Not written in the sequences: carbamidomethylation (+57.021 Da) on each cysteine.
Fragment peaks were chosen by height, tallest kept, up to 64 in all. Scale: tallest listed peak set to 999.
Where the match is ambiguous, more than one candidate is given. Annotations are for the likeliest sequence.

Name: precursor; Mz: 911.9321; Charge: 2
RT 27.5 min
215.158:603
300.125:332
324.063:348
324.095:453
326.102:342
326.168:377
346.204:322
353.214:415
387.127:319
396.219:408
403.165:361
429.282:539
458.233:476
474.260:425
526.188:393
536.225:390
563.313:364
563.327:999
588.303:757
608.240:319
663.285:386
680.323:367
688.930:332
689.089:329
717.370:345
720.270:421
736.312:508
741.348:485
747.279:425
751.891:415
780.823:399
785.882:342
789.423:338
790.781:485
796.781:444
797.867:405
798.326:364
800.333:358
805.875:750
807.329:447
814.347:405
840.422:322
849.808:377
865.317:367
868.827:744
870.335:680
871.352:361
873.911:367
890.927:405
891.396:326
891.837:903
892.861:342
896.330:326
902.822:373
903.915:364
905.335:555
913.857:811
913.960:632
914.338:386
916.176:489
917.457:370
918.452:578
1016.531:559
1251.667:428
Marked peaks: 324.10 = b2, 346.20 = y3, 474.26 = y4, 588.30 = y5, 608.24 = b5, 736.31 = b6, 807.33 = b7, 917.46 = y8, 1016.53 = y9
Match: YCIGNQAVSLENQQAK
Probability: 0.90
Calculated monoisotopic mass: 1821.8679 Da | Bond coverage: 8 of 15 | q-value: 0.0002 | Precursor neutral mass: 1821.850 Da | Order taken from the database: Y1-C2, I3-N5, S9-E11, Q14-K16

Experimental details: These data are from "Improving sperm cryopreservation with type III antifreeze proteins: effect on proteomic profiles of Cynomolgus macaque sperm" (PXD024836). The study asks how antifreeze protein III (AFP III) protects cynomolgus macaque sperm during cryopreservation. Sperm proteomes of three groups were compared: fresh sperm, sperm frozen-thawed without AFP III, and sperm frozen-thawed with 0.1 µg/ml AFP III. The sample: organism: Macaca fascicularis; material: sperm. Protease: trypsin. The experiment used timsTOF Pro as its mass spectrometer.